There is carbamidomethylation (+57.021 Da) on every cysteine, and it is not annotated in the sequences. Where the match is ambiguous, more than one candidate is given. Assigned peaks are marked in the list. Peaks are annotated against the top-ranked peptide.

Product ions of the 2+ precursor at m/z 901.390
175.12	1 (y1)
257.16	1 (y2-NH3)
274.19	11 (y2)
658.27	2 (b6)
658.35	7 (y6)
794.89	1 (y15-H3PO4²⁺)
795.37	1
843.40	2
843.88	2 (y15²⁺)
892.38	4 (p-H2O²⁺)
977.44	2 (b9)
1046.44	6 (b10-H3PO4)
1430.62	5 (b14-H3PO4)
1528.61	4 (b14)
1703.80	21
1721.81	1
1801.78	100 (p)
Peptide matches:
  DAARDEFTAS(ph)PTADVR, 90%
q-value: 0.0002

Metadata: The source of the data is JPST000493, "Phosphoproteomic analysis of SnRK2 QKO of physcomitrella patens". Conditions of this sample: organism: Physcomitrella patens. Enzyme used for proteolysis: trypsin. Note that the instrument was TripleTOF 5600.